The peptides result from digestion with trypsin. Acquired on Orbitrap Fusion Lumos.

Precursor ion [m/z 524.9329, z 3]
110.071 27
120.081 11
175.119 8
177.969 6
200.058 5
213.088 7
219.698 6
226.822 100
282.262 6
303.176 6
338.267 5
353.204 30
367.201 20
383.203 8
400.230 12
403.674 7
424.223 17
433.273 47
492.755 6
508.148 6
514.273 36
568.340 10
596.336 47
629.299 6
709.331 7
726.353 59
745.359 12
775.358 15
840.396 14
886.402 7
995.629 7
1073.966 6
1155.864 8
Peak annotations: 726.353 is y6, 596.336 is b2, 433.273 is b1, 514.273 is y4, 110.071 is Imm-H, 367.201 is b3++, 424.223 is b4++, 840.396 is y7, 400.230 is y3, 568.340 is a2, 175.119 is y1, 383.203 is y3-NH3, 709.331 is y6-NH3, 213.088 is int. PD, 629.299 is y5, 303.176 is y2
ID: [TMTpro]-QYHNPDNPQR
Confidence: 99%
Modifications: a TMTpro tag on the N-terminus | Theoretical neutral mass: 1571.7765 Da | Error: +0.2 ppm | Intensity explained: 58% | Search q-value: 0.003 | Neutral mass: 1571.777 Da | Peptide ends: one end was not made by the enzyme | Residues whose order the peaks leave open: none